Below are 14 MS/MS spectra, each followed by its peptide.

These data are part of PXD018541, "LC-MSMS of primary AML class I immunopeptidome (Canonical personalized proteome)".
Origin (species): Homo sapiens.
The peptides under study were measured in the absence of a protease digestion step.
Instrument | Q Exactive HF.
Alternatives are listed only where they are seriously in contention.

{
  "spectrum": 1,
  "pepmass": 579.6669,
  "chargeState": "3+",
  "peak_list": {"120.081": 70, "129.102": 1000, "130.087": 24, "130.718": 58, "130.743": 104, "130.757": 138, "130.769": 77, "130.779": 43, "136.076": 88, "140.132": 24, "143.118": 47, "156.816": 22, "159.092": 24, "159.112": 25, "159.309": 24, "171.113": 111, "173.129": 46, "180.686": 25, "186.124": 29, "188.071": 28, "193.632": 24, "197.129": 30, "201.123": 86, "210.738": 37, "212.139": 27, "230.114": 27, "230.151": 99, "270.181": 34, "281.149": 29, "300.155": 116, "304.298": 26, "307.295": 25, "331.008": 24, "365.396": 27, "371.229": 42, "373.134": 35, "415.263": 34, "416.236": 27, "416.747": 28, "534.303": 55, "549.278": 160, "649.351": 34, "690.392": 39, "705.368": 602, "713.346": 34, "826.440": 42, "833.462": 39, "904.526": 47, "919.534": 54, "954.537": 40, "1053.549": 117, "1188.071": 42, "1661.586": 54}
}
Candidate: IGVTKGKGYKGVTSRW
Probability correct: 0.90
Chemical formula: C79H129N23O21; Explained intensity: 32%; Protein match: Large ribosomal subunit protein uL3 (RPL3, P39023); Species: Homo sapiens; Measured neutral mass: 1735.979 Da; Order not fixed by the main ion series: I1-G2, K5-K7, G8-Y9, G11-V12, T13-W16
Fragment ions:
- y4, 549.28
- y6 +GV, 705.37
- y7 +K, 833.46
- y9 +GY, 1053.55
- b2 +IG, 171.11
- b3 +V, 270.18
- b4 +T, 371.23
- b9, 904.53
- a2, 143.12
- internal TKGK, 415.26
- Y immonium, 136.08
- W immonium, 159.09

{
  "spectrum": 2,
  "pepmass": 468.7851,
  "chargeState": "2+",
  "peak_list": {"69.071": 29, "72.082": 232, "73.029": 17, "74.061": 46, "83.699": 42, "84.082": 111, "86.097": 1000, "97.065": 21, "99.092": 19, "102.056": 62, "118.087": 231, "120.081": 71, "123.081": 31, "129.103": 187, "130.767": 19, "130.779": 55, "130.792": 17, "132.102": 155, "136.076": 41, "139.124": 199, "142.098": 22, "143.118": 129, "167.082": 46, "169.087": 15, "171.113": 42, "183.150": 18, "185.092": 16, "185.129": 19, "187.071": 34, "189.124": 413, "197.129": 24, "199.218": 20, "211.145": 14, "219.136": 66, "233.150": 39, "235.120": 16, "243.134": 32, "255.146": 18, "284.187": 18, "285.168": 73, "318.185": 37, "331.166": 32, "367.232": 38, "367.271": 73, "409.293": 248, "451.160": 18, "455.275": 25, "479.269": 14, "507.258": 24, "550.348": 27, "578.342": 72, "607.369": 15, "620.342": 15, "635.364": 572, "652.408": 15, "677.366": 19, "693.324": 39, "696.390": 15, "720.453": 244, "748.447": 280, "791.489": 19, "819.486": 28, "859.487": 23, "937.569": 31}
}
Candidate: RQPPVGIAV
Probability correct: 0.99
Chemical formula: C42H73N13O11; Explained intensity: 61%; Protein match: BAH and coiled-coil domain-containing protein 1 (BAHCC1, Q9P281); Species: Homo sapiens; Measured neutral mass: 935.556 Da; Order not fixed by the main ion series: R1-Q2
Fragment ions:
- y1 +V, 118.09
- y2 +A, 189.12
- y7, 652.41
- b2 +RQ, 285.17
- b4 +PP, 479.27
- b5 +V, 578.34
- b6 +G, 635.36
- b6^2+, 318.19
- b7 +I, 748.45
- b8 +A, 819.49
- y2-H2O, 171.11
- a5, 550.35
- a6, 607.37
- a7, 720.45
- a8, 791.49
- internal IA, 185.13
- internal PV, 197.13
- internal PVGI, 367.23
- V immonium, 72.08
- L/I immonium, 86.10

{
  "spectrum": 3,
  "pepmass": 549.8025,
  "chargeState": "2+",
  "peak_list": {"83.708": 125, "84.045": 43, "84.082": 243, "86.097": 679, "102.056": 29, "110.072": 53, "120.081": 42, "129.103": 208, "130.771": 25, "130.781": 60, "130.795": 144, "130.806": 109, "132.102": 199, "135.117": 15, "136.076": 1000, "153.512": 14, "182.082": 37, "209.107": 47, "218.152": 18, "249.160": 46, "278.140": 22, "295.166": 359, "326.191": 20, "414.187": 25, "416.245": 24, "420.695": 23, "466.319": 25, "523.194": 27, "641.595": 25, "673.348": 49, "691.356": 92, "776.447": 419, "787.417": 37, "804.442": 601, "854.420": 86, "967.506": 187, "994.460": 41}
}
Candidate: KMRTSSIYL
Probability correct: 0.99
Chemical formula: C48H83N13O14S; Explained intensity: 75%; Protein match: ATP-dependent DNA/RNA helicase DHX36 (DHX36, Q9H2U1); Species: Homo sapiens; Measured neutral mass: 1097.590 Da; Order not fixed by the main ion series: K1-R3, T4-S6
Fragment ions:
- y1 +L, 132.10
- y2 +Y, 295.17
- b3 +KMR, 416.25
- b6 +TSS, 691.36
- b7 +I, 804.44
- b8 +Y, 967.51
- b6-H2O, 673.35
- b7-NH3, 787.42
- a7, 776.45
- K-NH3 immonium, 84.08
- L/I immonium, 86.10
- Y immonium, 136.08

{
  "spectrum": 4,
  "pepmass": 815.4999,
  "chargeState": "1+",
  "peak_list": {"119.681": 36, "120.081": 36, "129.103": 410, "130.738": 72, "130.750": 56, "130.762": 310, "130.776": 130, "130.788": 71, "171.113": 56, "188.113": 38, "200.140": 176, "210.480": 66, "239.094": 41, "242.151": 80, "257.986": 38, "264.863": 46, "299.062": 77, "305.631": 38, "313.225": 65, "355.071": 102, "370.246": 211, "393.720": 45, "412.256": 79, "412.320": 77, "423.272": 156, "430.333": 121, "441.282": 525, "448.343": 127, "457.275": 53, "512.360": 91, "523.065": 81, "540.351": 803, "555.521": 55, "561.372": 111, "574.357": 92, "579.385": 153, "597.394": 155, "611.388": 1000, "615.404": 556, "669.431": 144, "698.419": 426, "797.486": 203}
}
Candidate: GLAKAVASV
Probability correct: 0.99
Chemical formula: C36H66N10O11; Explained intensity: 54%; Protein match: Gem-associated protein 4 (GEMIN4, P57678); Species: Homo sapiens; Measured neutral mass: 814.493 Da; Order not fixed by the main ion series: G1-L2
Fragment ions:
- y6, 574.36
- b2 +GL, 171.11
- b3 +A, 242.15
- b4 +K, 370.25
- b5 +A, 441.28
- b6 +V, 540.35
- b7 +A, 611.39
- b8 +S, 698.42
- b5-H2O, 423.27
- a6, 512.36
- precursor-H2O, 797.49
- internal AK, 200.14
- internal LAK, 313.23

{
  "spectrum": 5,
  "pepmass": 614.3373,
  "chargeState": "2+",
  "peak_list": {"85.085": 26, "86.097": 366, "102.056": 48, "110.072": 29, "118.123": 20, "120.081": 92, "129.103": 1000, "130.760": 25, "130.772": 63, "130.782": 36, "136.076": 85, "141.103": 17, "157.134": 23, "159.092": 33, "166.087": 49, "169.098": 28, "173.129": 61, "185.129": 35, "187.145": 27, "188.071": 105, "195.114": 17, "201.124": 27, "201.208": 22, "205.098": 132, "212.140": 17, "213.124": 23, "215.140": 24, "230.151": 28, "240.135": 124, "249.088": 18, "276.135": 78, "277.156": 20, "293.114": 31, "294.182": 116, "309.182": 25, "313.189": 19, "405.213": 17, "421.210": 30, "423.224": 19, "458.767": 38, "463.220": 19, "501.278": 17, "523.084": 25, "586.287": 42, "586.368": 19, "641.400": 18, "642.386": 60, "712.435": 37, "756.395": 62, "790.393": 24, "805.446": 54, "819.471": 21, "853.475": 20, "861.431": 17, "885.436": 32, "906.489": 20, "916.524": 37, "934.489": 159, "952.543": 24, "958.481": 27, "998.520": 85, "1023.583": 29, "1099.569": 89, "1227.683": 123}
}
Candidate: KTIEGIYEKF
Probability correct: 0.99
Chemical formula: C58H90N12O17; Explained intensity: 38%; Protein match: Gamma-tubulin complex component 5 (TUBGCP5, Q96RT8); Species: Homo sapiens; Measured neutral mass: 1226.660 Da; Order not fixed by the main ion series: G5-I6
Fragment ions:
- y1 +F, 166.09
- y2 +K, 294.18
- y3 +E, 423.22
- y4 +Y, 586.29
- y6 +GI, 756.40
- y7 +E, 885.44
- y8 +I, 998.52
- y9 +T, 1099.57
- b2 +KT, 230.15
- b6, 642.39
- b7 +Y, 805.45
- b8 +E, 934.49
- y2-NH3, 277.16
- y3-H2O, 405.21
- b2-H2O, 212.14
- b2-NH3, 213.12
- a8, 906.49
- internal YEK, 421.21
- internal EGIY, 463.22
- L/I immonium, 86.10
- E immonium, 102.06
- F immonium, 120.08
- Y immonium, 136.08

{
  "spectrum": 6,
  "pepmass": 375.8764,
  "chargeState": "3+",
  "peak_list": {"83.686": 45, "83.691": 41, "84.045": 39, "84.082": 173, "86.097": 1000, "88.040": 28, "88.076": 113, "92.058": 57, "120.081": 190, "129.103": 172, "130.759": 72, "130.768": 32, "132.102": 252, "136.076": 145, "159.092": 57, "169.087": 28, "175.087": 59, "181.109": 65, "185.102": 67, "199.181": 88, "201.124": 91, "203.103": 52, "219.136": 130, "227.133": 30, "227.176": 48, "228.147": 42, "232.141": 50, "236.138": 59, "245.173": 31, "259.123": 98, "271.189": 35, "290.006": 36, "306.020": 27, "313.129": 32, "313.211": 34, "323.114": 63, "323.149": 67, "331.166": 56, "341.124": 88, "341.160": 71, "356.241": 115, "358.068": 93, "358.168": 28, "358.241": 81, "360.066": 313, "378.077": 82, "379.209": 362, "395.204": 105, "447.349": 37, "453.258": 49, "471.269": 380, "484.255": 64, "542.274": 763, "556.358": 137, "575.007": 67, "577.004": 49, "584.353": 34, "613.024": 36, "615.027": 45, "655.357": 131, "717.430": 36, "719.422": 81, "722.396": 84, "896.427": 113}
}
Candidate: RAKDIYGRF
Probability correct: 0.99
Chemical formula: C51H80N16O13; Explained intensity: 51%; Protein match: Activating transcription factor 7-interacting protein 1 (ATF7IP, Q6VMQ6); Species: Homo sapiens; Measured neutral mass: 1124.607 Da; Order not fixed by the main ion series: R1-A2, G7-F9
Fragment ions:
- y3 +GRF, 379.21
- y4 +Y, 542.27
- y5 +I, 655.36
- b2 +RA, 228.15
- b3 +K, 356.24
- b4 +D, 471.27
- b4^2+, 236.14
- b5 +I, 584.35
- b4-H2O, 453.26
- b4-H2O^2+, 227.13
- a5, 556.36
- K-NH3 immonium, 84.08
- L/I immonium, 86.10
- D immonium, 88.04
- F immonium, 120.08
- Y immonium, 136.08

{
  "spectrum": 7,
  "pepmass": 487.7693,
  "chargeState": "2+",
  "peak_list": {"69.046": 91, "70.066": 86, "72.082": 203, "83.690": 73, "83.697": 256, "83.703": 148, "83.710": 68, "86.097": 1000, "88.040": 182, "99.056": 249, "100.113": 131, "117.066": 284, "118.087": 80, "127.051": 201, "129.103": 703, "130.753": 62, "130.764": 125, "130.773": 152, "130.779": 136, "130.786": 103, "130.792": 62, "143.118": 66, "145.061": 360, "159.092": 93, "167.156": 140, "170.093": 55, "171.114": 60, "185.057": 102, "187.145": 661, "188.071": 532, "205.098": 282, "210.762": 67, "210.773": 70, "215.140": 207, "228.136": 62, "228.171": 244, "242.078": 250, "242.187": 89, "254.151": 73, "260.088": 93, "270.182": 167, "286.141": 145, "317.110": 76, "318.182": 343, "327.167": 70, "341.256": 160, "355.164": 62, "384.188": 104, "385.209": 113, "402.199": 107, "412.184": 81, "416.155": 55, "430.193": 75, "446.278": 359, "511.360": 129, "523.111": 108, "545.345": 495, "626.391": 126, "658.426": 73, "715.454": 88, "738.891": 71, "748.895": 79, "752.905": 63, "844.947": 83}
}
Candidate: GSDGLVKLW
Probability correct: 0.99
Chemical formula: C45H71N11O13; Explained intensity: 47%; Protein match: Transducin beta-like protein 3 (TBL3, Q12788); Species: Homo sapiens; Measured neutral mass: 973.524 Da; Order not fixed by the main ion series: G1-S2
Fragment ions:
- y1 +W, 205.10
- y2 +L, 318.18
- y3 +K, 446.28
- y4 +V, 545.35
- y5 +L, 658.43
- y6 +G, 715.45
- b2 +GS, 145.06
- b3 +D, 260.09
- b4 +G, 317.11
- b5 +L, 430.19
- b2-H2O, 127.05
- b3-H2O, 242.08
- b5-H2O, 412.18
- a2, 117.07
- a5, 402.20
- internal GLV, 270.18
- internal DGL, 286.14
- internal LVK, 341.26
- internal DGLV, 385.21
- V immonium, 72.08
- L/I immonium, 86.10
- D immonium, 88.04
- W immonium, 159.09

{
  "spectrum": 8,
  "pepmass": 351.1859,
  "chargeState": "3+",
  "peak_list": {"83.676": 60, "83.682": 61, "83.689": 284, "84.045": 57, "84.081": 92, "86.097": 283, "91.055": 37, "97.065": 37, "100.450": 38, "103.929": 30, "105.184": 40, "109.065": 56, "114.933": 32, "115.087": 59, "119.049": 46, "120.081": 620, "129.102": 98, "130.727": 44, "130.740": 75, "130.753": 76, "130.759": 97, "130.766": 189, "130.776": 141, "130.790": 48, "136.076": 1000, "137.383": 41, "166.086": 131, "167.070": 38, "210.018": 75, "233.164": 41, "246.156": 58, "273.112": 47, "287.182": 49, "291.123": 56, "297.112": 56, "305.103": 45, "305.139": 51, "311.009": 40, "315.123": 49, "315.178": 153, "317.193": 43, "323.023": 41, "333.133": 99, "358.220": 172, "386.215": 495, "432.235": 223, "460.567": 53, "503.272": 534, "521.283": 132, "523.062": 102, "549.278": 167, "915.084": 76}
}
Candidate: RSAAYAARW
Probability correct: 0.98
Chemical formula: C47H70N16O12; Explained intensity: 44%; Measured neutral mass: 1050.536 Da; Order not fixed by the main ion series: R1-A3, A7-W9
Fragment ions:
- y3 +ARW, 432.24
- y4 +A, 503.27
- b3 +RSA, 315.18
- b4 +A, 386.22
- b5 +Y, 549.28
- a3, 287.18
- a4, 358.22
- a5, 521.28
- Y immonium, 136.08

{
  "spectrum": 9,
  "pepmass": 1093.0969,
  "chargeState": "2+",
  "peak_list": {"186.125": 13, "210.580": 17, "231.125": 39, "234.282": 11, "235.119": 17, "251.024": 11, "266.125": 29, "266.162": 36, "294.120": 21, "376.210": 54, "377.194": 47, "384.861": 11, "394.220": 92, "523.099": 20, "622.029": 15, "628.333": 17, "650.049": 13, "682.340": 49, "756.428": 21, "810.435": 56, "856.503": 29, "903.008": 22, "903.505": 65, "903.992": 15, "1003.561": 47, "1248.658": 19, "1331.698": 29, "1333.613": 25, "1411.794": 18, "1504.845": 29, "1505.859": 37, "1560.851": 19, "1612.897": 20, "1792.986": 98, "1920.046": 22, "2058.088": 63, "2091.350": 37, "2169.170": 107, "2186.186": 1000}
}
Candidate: KHQPHKVTQYKKGKDSLY
Probability correct: 0.90
Chemical formula: C99H157N29O27; Explained intensity: 17%; Measured neutral mass: 2184.179 Da; Order not fixed by the main ion series: K1-H2, P4-H5, V7-K11, G13-Y18
Fragment ions:
- y6, 682.34
- y7 +K, 810.44
- y16, 1920.05
- b2 +KH, 266.16
- b3 +Q, 394.22
- b5 +PH, 628.33
- b6 +K, 756.43
- b3-H2O, 376.21
- b3-NH3, 377.19

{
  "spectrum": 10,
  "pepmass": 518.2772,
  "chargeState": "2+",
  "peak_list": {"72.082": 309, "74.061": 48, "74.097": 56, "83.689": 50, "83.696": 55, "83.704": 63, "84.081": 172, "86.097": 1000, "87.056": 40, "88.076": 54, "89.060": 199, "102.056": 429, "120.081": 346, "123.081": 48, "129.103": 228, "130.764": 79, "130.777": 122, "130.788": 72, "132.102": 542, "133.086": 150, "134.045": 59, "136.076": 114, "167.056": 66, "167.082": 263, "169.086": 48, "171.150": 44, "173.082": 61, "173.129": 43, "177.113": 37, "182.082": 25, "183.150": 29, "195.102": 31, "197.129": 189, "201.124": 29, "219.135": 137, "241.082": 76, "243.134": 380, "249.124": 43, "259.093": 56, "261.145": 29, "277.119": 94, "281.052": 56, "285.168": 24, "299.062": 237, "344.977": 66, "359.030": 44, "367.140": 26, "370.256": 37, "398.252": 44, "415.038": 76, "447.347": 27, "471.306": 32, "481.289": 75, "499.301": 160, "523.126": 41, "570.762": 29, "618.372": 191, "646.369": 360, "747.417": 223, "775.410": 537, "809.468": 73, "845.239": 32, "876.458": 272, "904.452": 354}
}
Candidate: RQLTFEEI
Probability correct: 0.99
Chemical formula: C46H74N12O15; Explained intensity: 60%; Protein match: 26S proteasome non-ATPase regulatory subunit 13 (PSMD13, Q9UNM6); Species: Homo sapiens; Measured neutral mass: 1034.540 Da; Order not fixed by the main ion series: R1-Q2
Fragment ions:
- y1 +I, 132.10
- y2 +E, 261.15
- b2 +RQ, 285.17
- b3 +L, 398.25
- b4 +T, 499.30
- b5 +F, 646.37
- b6 +E, 775.41
- b7 +E, 904.45
- y2-H2O, 243.13
- b4-H2O, 481.29
- a3, 370.26
- a4, 471.31
- a5, 618.37
- a6, 747.42
- a7, 876.46
- internal EE-H2O, 241.08
- internal TF, 249.12
- internal EE, 259.09
- internal FE, 277.12
- T immonium, 74.06
- L/I immonium, 86.10
- E immonium, 102.06
- F immonium, 120.08

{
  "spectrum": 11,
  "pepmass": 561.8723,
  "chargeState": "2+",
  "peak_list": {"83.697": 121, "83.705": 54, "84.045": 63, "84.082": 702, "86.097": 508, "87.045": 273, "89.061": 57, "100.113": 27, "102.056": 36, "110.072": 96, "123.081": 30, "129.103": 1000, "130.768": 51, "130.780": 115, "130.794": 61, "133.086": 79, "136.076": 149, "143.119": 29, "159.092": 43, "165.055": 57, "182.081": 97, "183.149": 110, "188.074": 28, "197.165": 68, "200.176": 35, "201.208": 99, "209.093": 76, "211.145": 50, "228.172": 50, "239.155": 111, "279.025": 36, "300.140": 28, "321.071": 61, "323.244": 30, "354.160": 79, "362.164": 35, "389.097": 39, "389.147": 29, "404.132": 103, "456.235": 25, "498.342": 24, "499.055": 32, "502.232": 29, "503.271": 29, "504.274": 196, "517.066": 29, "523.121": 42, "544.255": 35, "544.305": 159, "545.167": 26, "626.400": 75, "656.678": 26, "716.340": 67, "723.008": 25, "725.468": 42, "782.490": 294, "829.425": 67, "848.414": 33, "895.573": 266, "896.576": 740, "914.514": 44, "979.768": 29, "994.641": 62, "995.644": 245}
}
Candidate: KVLGVQRPLL
Probability correct: 0.99
Chemical formula: C52H95N15O12; Explained intensity: 30%; Protein match: Exocyst complex component 4 (EXOC4, Q96A65); Species: Homo sapiens; Measured neutral mass: 1121.730 Da; Order not fixed by the main ion series: R7-L10
Fragment ions:
- y4, 498.34
- y5 +Q, 626.40
- y6 +V, 725.47
- y7 +G, 782.49
- y8 +L, 895.57
- y9 +V, 994.64
- b2 +KV, 228.17
- b2-NH3, 211.15
- b3-H2O, 323.24
- a2, 200.18
- Q-NH3 immonium, 84.05
- K-NH3 immonium, 84.08
- L/I immonium, 86.10

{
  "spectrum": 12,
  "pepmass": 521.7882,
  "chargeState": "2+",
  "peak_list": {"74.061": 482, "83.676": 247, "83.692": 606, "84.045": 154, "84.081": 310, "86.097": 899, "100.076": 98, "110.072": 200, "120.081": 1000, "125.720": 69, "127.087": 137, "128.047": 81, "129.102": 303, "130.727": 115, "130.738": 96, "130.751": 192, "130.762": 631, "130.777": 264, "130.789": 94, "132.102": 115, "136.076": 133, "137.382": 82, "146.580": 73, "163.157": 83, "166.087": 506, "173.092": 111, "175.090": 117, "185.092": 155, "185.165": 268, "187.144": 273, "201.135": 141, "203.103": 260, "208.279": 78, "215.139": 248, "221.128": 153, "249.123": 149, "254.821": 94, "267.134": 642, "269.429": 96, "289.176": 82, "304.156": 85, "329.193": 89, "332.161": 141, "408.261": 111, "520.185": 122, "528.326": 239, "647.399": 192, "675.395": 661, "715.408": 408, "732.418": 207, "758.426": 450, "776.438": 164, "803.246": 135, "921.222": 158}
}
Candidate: ATRKAFTTF
Probability correct: 0.99
Chemical formula: C48H75N13O13; Explained intensity: 38%; Protein match: Inositol 1,4,5-trisphosphate-gated calcium channel ITPR1 (ITPR1, Q14643); Species: Homo sapiens; Measured neutral mass: 1041.562 Da; Order not fixed by the main ion series: A1-T2, K4-A5
Fragment ions:
- y1 +F, 166.09
- y2 +T, 267.13
- b2 +AT, 173.09
- b3 +R, 329.19
- b5 +KA, 528.33
- b6 +F, 675.40
- b7 +T, 776.44
- y2-H2O, 249.12
- b7-H2O, 758.43
- a6, 647.40
- T immonium, 74.06
- K-NH3 immonium, 84.08
- F immonium, 120.08

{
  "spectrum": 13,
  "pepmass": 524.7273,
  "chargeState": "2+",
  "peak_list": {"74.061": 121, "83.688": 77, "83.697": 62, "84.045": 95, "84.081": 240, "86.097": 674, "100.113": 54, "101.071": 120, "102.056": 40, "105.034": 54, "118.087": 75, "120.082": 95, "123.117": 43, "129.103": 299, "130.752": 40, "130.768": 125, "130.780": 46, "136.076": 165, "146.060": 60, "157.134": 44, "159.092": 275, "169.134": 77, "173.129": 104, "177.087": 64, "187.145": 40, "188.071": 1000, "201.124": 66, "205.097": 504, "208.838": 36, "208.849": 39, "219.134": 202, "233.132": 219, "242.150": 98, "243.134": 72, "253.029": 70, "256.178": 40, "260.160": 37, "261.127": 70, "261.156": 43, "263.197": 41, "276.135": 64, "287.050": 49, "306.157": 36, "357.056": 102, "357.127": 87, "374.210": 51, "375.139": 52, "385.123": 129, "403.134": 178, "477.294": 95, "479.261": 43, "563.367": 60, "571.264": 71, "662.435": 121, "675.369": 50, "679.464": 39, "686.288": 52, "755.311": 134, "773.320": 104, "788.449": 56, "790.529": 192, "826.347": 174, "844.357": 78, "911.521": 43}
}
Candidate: ASFHQDSAW
Probability correct: 0.99
Chemical formula: C47H61N13O15; Explained intensity: 23%; Protein match: Basic immunoglobulin-like variable motif-containing protein (BIVM, Q86UB2); Species: Homo sapiens; Measured neutral mass: 1047.440 Da; Order not fixed by the main ion series: A1-Q5
Fragment ions:
- y1 +W, 205.10
- y2 +A, 276.14
- b5, 571.26
- b6 +D, 686.29
- b7 +S, 773.32
- b8 +A, 844.36
- b7-H2O, 755.31
- b8-H2O, 826.35
- Q-NH3 immonium, 84.05
- Q immonium, 101.07
- F immonium, 120.08
- W immonium, 159.09

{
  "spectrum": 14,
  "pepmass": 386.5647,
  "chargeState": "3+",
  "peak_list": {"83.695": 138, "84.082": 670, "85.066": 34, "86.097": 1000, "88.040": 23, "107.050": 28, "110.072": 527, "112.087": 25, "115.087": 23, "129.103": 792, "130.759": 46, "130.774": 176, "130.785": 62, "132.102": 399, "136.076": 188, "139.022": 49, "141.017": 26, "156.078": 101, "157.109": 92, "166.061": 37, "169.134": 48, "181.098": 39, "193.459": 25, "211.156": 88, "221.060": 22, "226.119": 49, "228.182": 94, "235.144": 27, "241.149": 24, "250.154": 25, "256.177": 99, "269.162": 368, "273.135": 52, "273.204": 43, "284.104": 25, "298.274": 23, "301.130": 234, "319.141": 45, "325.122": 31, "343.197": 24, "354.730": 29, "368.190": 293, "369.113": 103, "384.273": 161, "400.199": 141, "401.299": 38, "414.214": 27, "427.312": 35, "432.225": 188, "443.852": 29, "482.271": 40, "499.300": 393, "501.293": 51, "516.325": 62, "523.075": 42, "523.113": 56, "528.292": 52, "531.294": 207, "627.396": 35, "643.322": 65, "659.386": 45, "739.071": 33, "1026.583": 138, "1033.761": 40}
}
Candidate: RVKDKVYHL
Probability correct: 0.99
Chemical formula: C53H88N16O13; Explained intensity: 65%; Protein match: Rhombotin-2 (LMO2, P25791); Species: Homo sapiens; Measured neutral mass: 1156.672 Da; Order not fixed by the main ion series: none
Fragment ions:
- y1 +L, 132.10
- y2 +H, 269.16
- y3 +Y, 432.23
- y4 +V, 531.29
- y5 +K, 659.39
- y8^2+ +VKD, 501.29
- b2 +RV, 256.18
- b3 +K, 384.27
- b4 +D, 499.30
- b4^2+, 250.15
- b5 +K, 627.40
- b8 +VYH, 1026.58
- y3-H2O, 414.21
- b4-NH3, 482.27
- b4-H2O^2+, 241.15
- b6-H2O^2+, 354.73
- a2, 228.18
- internal YH-CO, 273.14
- internal YH, 301.13
- internal VKD, 343.20
- internal VYH, 400.20
- internal KVYH, 528.29
- K-NH3 immonium, 84.08
- L/I immonium, 86.10
- D immonium, 88.04
- H immonium, 110.07
- R-NH3 immonium, 112.09
- Y immonium, 136.08